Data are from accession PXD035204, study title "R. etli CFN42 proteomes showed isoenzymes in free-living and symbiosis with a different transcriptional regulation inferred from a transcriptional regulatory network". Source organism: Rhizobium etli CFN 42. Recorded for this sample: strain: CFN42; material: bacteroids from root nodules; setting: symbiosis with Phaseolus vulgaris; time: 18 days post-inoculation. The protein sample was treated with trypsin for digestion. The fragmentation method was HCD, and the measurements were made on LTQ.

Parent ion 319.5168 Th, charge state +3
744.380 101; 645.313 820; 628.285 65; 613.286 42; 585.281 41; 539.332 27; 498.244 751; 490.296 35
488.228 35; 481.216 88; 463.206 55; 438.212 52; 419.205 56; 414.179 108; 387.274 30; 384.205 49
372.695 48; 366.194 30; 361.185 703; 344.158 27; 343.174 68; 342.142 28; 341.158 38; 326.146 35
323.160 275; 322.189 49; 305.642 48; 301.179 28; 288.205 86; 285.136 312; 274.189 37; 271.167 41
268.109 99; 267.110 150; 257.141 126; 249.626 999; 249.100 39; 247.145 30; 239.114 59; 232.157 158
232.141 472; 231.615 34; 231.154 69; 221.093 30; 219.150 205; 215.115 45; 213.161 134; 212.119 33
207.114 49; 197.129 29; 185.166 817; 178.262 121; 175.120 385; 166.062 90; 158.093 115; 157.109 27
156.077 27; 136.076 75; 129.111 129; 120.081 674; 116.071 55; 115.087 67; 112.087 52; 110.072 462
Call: VLVFHEGR
Assignment confidence: almost certain, 99%
Alternatives: none in contention
Modifications: none; Chemical formula: C44H69N13O11; Intensity explained: 82%; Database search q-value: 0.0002; Source protein: Biotin transport ATP-binding protein BioM (bioM, Q2KBP5); Protein positions: 198-205
Fragment assignments: 110.072 imm. H; 112.087 imm. R-NH3; 120.081 imm. F; 157.109 y1-H2O; 158.093 y1-NH3; 175.120 y1; 185.166 a2; 213.161 b2; 215.115 y2-NH3; 219.150 int VF-CO; 232.141 y2; 239.114 int HE-CO; 247.145 int VF; 249.100 int HE-H2O; 249.626 y4²⁺; 257.141 int FH-CO; 267.110 int HE; 285.136 int FH; 323.160 y5²⁺; 343.174 y3-H2O; 344.158 y3-NH3; 361.185 y3; 372.695 y6²⁺; 384.205 int VFH; 414.179 int FHE; 481.216 y4-NH3; 498.244 y4; 628.285 y5-NH3; 645.313 y5; 744.380 y6